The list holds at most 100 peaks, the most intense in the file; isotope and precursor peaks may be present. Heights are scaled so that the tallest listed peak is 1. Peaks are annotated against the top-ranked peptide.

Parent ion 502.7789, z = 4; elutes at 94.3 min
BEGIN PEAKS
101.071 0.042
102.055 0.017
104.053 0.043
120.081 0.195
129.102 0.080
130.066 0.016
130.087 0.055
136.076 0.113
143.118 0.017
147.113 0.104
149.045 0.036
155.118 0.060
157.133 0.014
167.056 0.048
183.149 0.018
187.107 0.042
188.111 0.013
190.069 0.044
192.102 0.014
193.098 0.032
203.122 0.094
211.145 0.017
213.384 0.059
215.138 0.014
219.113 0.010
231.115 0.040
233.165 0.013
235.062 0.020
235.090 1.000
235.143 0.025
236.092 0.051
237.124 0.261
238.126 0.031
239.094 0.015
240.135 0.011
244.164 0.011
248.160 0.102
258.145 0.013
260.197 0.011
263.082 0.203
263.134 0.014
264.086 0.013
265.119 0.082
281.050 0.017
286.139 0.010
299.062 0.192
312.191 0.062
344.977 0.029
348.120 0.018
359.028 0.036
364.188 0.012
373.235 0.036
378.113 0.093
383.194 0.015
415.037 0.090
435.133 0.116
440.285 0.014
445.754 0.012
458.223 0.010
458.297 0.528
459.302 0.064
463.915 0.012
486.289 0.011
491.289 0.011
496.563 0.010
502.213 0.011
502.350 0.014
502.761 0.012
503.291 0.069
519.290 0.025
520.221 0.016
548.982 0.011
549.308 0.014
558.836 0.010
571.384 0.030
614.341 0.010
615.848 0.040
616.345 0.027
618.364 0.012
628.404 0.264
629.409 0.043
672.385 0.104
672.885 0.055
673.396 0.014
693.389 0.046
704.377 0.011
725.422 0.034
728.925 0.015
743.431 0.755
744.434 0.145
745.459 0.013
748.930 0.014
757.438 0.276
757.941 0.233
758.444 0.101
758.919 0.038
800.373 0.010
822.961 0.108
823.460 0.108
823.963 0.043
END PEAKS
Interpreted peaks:
757.438: y13++
237.124: a2
757.941: y13++ isotope
136.076: imm Y
822.961: y14++
823.460: y14++ isotope
672.385: y11++
147.113: y1
758.444: y13++ 2nd isotope
265.119: b2
129.102: y1-H2O
672.885: y11++ isotope
130.087: y1-NH3
823.963: y14++ 2nd isotope
104.053: imm M
615.848: y10++
238.126: a2 isotope
616.345: y10++ isotope
519.290: y4
102.055: imm E
130.066: y2-NH3++
728.925: y12++
748.930: y13-NH3++
258.145: y2-H2O
618.364: y5
364.188: b3
548.982: y14+++
486.289: y12+++
Ranking: {"TYVMGLLDRLEVVSREK": "99%"}
Calculated monoisotopic mass: 2007.0823 Da; Precursor error: +2.1 ppm; Matched intensity: 28%; Cleavages seen: 9 of 16; Source protein: Striatin-interacting proteins 2 (Strip2, Q8C9H6); Observed mass: 2007.086 Da; Residues the ladder does not order: T1-Y2, D8-V12, S14-E16

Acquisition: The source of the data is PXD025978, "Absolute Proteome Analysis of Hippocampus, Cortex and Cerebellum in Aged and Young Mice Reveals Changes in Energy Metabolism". The material is from Mus musculus. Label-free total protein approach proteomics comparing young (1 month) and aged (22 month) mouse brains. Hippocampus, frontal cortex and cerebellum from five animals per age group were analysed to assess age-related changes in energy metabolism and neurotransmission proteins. Sample conditions: strain: C57BL/10J; extract: SDS lysate, MED FASP LysC and trypsin digest. Peptides were generated by digestion with trypsin. MS2 spectra: HCD, acquired on Q Exactive HF.